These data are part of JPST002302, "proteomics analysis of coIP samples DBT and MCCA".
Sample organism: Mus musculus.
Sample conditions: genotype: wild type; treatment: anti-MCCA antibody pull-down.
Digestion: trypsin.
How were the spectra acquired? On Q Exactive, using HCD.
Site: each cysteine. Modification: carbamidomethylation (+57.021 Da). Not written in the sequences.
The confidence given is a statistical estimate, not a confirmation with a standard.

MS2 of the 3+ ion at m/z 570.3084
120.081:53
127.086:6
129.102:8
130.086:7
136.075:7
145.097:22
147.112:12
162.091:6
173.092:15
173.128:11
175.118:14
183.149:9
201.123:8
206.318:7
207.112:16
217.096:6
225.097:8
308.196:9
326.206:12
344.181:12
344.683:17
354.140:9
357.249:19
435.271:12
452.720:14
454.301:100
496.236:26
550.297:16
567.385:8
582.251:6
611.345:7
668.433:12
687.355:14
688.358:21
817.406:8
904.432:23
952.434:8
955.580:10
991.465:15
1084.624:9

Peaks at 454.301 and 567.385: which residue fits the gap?
The match is leucine or isoleucine (L/I): gap 113.084, residue mass 113.084.

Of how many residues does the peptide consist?
Residues: 16.

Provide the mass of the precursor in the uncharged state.
A neutral mass of 1707.903 Da follows from (m/z − 1.00728) × 3.

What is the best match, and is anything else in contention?
ATVESHESSLTLPPIK
Conf.: 0.99

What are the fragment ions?
454.301	y4
145.097	a2
357.249	y3
173.092	b2
147.112	y1
326.206	y6-NH3++
668.433	y6
955.580	y9
354.140	int(ESH)
308.196	int(LPP)
1084.624	y10
567.385	y5
129.102	y1-H2O
130.086	y1-NH3
611.345	y11++

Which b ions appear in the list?
b2.

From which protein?
[Pyruvate dehydrogenase (acetyl-transferring)] kinase isozyme 2, mitochondrial (Pdk2, Q9JK42), residues 259 to 274.